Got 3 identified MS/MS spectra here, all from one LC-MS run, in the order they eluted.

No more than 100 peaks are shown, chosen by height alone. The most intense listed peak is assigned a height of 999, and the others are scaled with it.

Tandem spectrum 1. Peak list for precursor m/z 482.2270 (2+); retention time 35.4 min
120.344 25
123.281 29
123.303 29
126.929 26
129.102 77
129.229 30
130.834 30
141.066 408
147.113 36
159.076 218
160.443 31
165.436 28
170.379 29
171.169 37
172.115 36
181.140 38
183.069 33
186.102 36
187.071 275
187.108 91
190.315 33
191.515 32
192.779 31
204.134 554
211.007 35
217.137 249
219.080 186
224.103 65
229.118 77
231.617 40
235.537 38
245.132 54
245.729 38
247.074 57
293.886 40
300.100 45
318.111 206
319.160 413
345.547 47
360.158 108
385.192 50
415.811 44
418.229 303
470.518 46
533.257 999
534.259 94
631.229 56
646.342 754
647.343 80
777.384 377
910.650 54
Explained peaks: 147.11 is y1, 204.13 is y2, 319.16 is y3, 418.23 is y4, 533.26 is y5, 646.34 is y6, 777.38 is y7, 187.07 is b2, 318.11 is b3, 129.10 is y1-H2O, 187.11 is y2-NH3, 300.10 is b3-H2O, 159.08 is a2, 217.14 is internal-MI-CO, 219.08 is internal-DM-CO, 229.12 is internal-ID, 245.13 is internal-MI, 247.07 is internal-DM, 360.16 is internal-DMI, 534.26 is y5 M+1, 647.34 is y6 M+1
ID: ADMIDVDGK
Confidence in the match: 99%
Not ruled out: none found
Elemental formula: C39H66N10O16S
Calculated mass: 962.4379 Da
Matched intensity: 78%
Bond coverage: 7 of 8

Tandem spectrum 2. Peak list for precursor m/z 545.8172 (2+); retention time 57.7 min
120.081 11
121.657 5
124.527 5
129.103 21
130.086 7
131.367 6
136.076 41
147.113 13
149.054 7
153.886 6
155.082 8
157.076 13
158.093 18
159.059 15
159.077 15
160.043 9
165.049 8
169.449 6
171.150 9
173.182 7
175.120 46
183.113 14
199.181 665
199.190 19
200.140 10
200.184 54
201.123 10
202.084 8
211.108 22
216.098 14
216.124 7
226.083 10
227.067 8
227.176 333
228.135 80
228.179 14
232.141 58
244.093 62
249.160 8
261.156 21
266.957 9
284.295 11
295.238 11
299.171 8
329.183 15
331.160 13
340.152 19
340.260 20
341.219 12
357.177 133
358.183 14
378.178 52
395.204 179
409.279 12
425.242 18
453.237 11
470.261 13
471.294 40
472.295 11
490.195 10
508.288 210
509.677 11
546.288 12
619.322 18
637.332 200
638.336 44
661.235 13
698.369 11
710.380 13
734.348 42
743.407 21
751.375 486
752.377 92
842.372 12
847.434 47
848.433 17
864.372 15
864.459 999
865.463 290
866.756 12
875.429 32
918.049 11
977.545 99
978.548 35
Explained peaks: 175.12 is y1, 232.14 is y2, 395.20 is y3, 508.29 is y4, 637.33 is y5, 751.38 is y6, 864.46 is y7, 977.55 is y8, 227.18 is b2, 340.26 is b3, 158.09 is y1-NH3, 378.18 is y3-NH3, 619.32 is y5-H2O, 734.35 is y6-NH3, 847.43 is y7-NH3, 199.18 is a2, 200.14 is internal-LN-CO, 216.10 is internal-NE-CO, 226.08 is internal-NE-H2O, 228.14 is internal-LN, 244.09 is internal-NE, 341.22 is internal-ILN, 357.18 is internal-LNE, 470.26 is internal-ILNE, 136.08 is Y immonium, 200.18 is a2 M+1, 228.18 is b2 M+1, 358.18 is internal-LNE M+1, 638.34 is y5 M+1, 752.38 is y6 M+1, 848.43 is y7-NH3 M+1, 865.46 is y7 M+1, 978.55 is y8 M+1
ID: IILNEIYGR
Confidence in the match: 99%
Not ruled out: none found
Elemental formula: C50H83N13O14
Calculated mass: 1089.6182 Da
Matched intensity: 87%
Bond coverage: 8 of 8

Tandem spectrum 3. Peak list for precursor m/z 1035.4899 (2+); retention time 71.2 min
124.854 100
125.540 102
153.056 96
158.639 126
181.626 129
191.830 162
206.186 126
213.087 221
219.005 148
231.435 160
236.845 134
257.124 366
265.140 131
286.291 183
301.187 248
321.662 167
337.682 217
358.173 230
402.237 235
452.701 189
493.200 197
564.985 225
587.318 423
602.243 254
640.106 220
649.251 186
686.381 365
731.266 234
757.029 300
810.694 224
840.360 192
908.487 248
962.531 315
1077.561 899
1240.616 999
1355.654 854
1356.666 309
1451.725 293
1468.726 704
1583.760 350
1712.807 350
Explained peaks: 301.19 is y3, 402.24 is y4, 587.32 is y6, 686.38 is y7, 962.53 is y9, 1077.56 is y10, 1240.62 is y11, 1355.65 is y12, 1468.73 is y13, 1583.76 is y14, 1712.81 is y15, 257.12 is b3, 358.17 is b4, 602.24 is b6, 1451.73 is y13-NH3, 1356.67 is y12 M+1
ID: AGQTEDLDYDYLVNATGPK
Confidence in the match: 99%
Not ruled out: none found
Elemental formula: C90H136N22O34
Calculated mass: 2068.9589 Da
Matched intensity: 62%
Bond coverage: 12 of 18

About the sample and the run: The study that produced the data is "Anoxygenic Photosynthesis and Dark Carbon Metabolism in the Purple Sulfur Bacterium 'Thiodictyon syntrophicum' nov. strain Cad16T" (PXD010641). The sample originates from Candidatus Thiodictyon syntrophicum str. Cad16. Purple sulfur bacterium str. Cad16T cultures were incubated in dialysis bags in the Lake Cadagno chemocline for three months. Samples were taken during day (light) and night (dark) to compare the proteome by label-free quantitative proteomics. The protein sample was treated with trypsin for digestion. Spectra were acquired by HCD fragmentation; the instrument was Q Exactive.